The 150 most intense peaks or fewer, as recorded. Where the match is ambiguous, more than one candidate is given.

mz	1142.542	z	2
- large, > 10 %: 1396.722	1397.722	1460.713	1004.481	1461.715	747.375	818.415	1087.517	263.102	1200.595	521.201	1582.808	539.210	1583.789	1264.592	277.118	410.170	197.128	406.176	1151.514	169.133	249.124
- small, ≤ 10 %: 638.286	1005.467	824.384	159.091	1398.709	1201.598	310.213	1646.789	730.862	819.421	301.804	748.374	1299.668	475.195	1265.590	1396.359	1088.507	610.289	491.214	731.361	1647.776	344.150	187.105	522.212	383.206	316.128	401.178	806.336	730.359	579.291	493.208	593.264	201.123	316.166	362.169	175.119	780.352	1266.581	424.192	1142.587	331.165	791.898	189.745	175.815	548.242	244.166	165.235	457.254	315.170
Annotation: 159.091 imm(W), 169.133 internal PV-CO, 175.119 y_1, 197.128 internal PV, 249.124 a_2, 263.102 internal FD, 277.118 b_2, 310.213 internal PVL, 362.169 internal FDV, 383.206 internal VWP, 406.176 b_3-H2O, 410.170 internal FFD, 424.192 b_3, 521.201 b_4-H2O, 539.210 b_4, 579.291 y_5, 610.289 a_5, 638.286 b_5, 730.359 y_7-NH3, 730.862 y_14^2, 731.361 y_14^2 13C, 747.375 y_7, 748.374 y_7 13C, 806.336 b_6-H2O, 818.415 y_8, 819.421 y_8 13C, 1004.481 y_10, 1087.517 y_11-CH4SO, 1151.514 y_11, 1200.595 y_12-CH4SO, 1201.598 y_12-CH4SO 13C, 1264.592 y_12, 1265.590 y_12 13C, 1299.668 y_13-CH4SO, 1396.722 y_14-CH4SO, 1397.722 y_14-CH4SO 13C, 1460.713 y_14, 1461.715 y_14 13C, 1582.808 y_15-CH4SO, 1646.789 y_15
Possible sequences:
  EFFDVWPVLM[Oxidation]GEAPAYSGPR [99%]
Mods: oxidation on M10 | Molecular formula: C107H150N24O30S | Theoretical neutral mass: 2283.0670 Da | Explained intensity: 79% | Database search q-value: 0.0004 | From protein: Rod cGMP-specific 3',5'-cyclic phosphodiesterase subunit alpha (Pde6a, P27664) | Position in protein: 287-306 | Organism: Mus musculus

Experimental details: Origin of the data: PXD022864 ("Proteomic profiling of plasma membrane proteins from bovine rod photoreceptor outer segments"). Organisms in this study: Bos taurus and Mus musculus. Sample details: material: retina serial section; section number: 2. Protein cleavage by trypsin. The peptide ions were fragmented by HCD; the mass spectrometer was Q Exactive HF.